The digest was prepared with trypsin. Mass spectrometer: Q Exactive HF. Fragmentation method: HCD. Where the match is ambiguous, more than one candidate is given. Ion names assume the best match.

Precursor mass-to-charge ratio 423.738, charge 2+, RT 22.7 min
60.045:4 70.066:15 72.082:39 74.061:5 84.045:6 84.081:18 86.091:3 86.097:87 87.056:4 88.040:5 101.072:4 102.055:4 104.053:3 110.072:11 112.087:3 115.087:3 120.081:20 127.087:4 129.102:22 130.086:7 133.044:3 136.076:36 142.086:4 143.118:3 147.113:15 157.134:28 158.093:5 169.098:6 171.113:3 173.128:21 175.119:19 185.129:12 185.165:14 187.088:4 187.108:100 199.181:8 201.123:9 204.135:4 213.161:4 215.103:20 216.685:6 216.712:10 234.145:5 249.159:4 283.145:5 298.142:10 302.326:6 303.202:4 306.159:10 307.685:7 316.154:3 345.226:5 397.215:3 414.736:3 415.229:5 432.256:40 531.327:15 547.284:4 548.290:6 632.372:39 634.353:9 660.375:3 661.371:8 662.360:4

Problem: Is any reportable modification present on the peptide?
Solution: No, none to report.

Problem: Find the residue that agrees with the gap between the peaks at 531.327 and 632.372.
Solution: That is a gap of 101.045, so it matches threonine (T) (residue mass 101.048).

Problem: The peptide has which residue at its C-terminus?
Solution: Arginine, i.e. R.

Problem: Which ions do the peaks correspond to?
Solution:
- y1, 175.119
- y3, 345.226
- y4, 432.256
- y5, 531.327
- y6, 632.372
- b2, 215.103
- b3, 316.154
- y1-NH3, 158.093
- y6-H2O 2+, 307.685
- b3-H2O, 298.142
- b4-H2O, 397.215
- a1, 88.040
- a2, 187.108
- precursor-H2O 2+, 414.736
- precursor-NH3 2+, 415.229
- int GL-CO, 143.118
- int GL, 171.113
- int VT-CO, 173.128
- int VT, 201.123
- imm. S, 60.045
- imm. V, 72.082
- imm. T, 74.061
- imm. L/I, 86.097
- imm. R-NH3, 112.087

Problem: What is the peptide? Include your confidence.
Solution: DVTVSGLR [99%]

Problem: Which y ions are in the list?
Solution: y1, y3, y4, y5 and y6.